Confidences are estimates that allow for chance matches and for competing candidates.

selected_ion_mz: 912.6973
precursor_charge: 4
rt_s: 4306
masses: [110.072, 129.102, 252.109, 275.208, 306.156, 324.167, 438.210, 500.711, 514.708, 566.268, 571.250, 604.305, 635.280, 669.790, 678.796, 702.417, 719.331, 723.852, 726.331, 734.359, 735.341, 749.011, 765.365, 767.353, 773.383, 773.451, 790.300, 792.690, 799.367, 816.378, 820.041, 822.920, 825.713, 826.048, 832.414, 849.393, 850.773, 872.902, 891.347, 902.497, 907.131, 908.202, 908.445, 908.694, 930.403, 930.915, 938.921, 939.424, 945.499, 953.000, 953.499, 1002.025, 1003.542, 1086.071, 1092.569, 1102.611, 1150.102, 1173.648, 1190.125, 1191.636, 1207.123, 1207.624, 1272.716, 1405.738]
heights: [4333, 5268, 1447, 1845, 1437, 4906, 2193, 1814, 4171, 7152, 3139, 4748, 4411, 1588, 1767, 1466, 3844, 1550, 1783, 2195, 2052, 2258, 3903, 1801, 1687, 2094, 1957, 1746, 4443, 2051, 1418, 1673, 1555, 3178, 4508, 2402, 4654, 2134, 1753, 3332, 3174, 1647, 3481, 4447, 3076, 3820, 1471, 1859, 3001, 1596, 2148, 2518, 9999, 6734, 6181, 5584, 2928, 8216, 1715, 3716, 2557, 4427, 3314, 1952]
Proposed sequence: ERDEMETHLQSLQFDKEQMVAVTEANEALKK
Estimated probability: 0.99
Chemical formula: C154H251N43O55S2; Theoretical neutral mass: 3646.7607 Da
Peak labels: 110.072 imm(H), 129.102 y1-H2O, 275.208 y2, 514.708 b8++, 571.250 b9++, 635.280 b10++, 669.790 b11-H2O++, 678.796 b11++, 702.417 y6, 726.331 b12-H2O++, 735.341 b12++, 749.011 b18+++, 773.451 y7, 790.300 b6, 792.690 b19+++, 799.367 b13++, 825.713 b20+++, 826.048 b20+++ isotope, 849.393 b21+++, 872.902 b14++, 891.347 b7, 902.497 y8, 908.202 precursor-H2O++++, 908.445 precursor-NH3++++, 908.694 precursor-NH3++++ isotope, 953.499 y25+++, 1003.542 y9, 1102.611 y10, 1173.648 y11, 1190.125 y21++, 1272.716 y12

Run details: In terms of species, the sample is from Homo sapiens. Recorded for this sample: material: kidney tissue; method: LC-MS/MS, Q Exactive HF. The digest was prepared with trypsin. Fragmentation was done with HCD.